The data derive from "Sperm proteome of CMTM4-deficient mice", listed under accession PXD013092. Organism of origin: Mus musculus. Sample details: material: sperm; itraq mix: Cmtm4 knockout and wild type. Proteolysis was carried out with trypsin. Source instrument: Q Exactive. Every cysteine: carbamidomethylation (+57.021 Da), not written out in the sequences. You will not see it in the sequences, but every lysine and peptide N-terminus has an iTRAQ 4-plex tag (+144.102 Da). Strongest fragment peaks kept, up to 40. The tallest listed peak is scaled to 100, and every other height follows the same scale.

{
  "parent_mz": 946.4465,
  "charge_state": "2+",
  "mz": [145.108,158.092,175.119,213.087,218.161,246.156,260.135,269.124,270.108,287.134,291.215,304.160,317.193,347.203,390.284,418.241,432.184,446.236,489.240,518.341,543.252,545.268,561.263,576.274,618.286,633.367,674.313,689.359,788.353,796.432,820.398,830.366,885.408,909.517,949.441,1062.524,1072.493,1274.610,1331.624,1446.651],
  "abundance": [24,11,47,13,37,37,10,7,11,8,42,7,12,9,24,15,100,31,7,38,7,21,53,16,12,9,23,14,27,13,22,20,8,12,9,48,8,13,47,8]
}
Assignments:
* 175.12 = y1+
* 304.16 = y2+
* 489.24 = y4+
* 576.27 = y5+
* 689.36 = y6+
* 820.40 = y7+
* 949.44 = y8+
* 1062.52 = y9+
* 1274.61 = y11+
* 1331.62 = y12+
* 1446.65 = y13+
* 788.35 = y14++
* 246.16 = b1+
* 317.19 = b2+
* 446.24 = b3+
* 561.26 = b4+
* 618.29 = b5+
* 830.37 = b7+
* 1072.49 = b9+
* 158.09 = y1-NH3+
* 287.13 = y2-NH3+
* 543.25 = b4-H2O+
* 218.16 = a1+
* 418.24 = a3+
* 213.09 = int(PD)
* 270.11 = int(DGP)
* 145.11 = intact tag
Best match: TAEDGPDLEMLSGQER - 99%
Modifications: only the fixed ones
Elemental formula: C74[13C]3H126N21[15N]O31S
Matched intensity: 64%
Cleavages seen: 13 of 15
Source protein: Peptidyl-prolyl cis-trans isomerase FKBP8 (Fkbp8, O35465)
Protein positions: 192-207
Stretches of unproven order: P6-D7, G13-Q14